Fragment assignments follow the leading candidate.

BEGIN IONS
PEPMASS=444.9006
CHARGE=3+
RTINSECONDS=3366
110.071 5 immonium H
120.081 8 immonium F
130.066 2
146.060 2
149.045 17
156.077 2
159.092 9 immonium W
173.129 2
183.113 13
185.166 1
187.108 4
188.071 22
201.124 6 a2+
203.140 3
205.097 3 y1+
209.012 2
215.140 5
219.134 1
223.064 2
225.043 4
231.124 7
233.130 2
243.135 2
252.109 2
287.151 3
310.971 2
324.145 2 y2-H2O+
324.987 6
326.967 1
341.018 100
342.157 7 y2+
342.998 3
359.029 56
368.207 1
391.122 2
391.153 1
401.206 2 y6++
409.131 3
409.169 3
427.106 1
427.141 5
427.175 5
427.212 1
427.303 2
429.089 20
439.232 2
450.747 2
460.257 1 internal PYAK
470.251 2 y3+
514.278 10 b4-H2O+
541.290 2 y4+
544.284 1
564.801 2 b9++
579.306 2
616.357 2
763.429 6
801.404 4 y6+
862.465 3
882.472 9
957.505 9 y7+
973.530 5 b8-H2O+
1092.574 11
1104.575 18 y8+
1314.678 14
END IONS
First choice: EVFRPYAKHW
Estimated probability: 99%
Formula: C65H89N17O14; Precursor error: +1.9 ppm; Explained intensity: 21%; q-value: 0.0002; Protein match: DNA-dependent protein kinase catalytic subunit (PRKDC, P78527); Measured neutral mass: 1331.680 Da; Order taken from the database: E1-V2, P5-Y6

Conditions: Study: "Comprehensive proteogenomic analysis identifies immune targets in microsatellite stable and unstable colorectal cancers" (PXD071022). The sample is from Homo sapiens. Sample details: material: primary tumor tissue (large intestine); clinical group: colorectal adenocarcinoma; extract: HLA class I peptides (W6/32 immunoprecipitation). These are peptides measured without any protease digest. Run on Orbitrap Ascend.